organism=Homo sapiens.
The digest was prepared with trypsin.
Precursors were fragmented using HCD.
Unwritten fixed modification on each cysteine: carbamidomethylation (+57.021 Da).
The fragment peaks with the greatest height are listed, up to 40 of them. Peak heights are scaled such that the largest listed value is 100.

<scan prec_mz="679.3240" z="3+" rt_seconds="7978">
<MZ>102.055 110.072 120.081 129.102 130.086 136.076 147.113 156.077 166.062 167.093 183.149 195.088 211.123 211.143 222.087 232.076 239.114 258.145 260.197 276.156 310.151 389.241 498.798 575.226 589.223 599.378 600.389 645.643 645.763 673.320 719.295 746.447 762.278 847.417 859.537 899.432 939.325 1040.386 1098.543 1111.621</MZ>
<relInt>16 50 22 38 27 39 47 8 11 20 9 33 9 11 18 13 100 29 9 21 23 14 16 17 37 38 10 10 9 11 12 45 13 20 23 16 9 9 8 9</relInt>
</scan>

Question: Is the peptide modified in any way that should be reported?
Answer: Yes. Modification entry: deamidation on N8.

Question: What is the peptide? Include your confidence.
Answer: THACYEYN[Deamidated]HIFPLLEK, near certain

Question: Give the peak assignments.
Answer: 147.11 [y1]; 276.16 [y2]; 389.24 [y3]; 599.38 [y5]; 746.45 [y6]; 859.54 [y7]; 498.80 [y8++]; 1111.62 [y9]; 899.43 [y14++]; 645.64 [y15+++]; 239.11 [b2]; 310.15 [b3]; 1040.39 [b8]; 589.22 [b9++]; 645.76 [b10++]; 719.30 [b11++]; 129.10 [y1-H2O]; 130.09 [y1-NH3]; 258.15 [y2-H2O]; 211.12 [a2]; 673.32 [precursor-H2O+++]; 183.15 [int(PL-CO)]; 211.14 [int(PL)]; 232.08 [int(AC)]; 102.06 [imm E]; 110.07 [imm H]; 120.08 [imm F]; 136.08 [imm Y]